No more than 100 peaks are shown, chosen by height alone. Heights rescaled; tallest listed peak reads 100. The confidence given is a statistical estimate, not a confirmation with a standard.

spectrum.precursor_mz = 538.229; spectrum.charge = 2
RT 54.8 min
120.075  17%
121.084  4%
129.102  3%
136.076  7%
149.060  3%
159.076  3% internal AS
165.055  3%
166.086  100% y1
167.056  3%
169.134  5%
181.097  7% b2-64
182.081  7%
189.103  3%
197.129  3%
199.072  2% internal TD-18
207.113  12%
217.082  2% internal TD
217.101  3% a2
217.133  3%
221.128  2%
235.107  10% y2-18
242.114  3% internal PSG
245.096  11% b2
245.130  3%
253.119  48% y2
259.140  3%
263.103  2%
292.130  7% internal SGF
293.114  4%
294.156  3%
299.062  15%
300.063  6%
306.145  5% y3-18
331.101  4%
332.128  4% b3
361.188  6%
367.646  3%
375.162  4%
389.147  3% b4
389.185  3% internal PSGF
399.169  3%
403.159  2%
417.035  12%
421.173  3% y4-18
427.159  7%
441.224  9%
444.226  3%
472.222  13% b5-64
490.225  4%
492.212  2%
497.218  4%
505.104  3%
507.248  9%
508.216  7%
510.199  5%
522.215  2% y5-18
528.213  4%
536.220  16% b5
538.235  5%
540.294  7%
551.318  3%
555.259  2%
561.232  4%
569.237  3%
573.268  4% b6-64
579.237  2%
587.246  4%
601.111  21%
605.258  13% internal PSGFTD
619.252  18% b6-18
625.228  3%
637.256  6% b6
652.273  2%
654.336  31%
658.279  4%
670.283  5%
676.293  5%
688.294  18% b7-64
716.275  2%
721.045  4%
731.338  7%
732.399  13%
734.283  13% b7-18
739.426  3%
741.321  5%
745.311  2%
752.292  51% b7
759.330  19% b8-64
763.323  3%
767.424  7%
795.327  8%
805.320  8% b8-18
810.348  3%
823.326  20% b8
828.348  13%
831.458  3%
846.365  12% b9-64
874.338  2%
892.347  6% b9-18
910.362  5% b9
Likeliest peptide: M(+15.99)PSGFTDASF (almost certain)
Modifications: oxidation on M1; Formula: C47H66N10O17S; Matched intensity: 54%; Protein: F-box only protein 38 (FBXO38, Q6PIJ6); Protein positions: 85-94; Residues whose order the peaks leave open: M1-P2

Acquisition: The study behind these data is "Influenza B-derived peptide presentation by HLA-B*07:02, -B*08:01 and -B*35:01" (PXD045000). Taxon: Homo sapiens. Conditions of this sample: strain: C1R.B*35:01; material: B-lymphoblastoid cells; genotype: transfected with HLA-B*35:01; treatment: uninfected; extract: HLA class I peptides immunopurified with W6/32 antibody; fraction: pool 2. The peptides were not produced by a protease digestion step. The mass spectrometer used for acquisition was Q Exactive.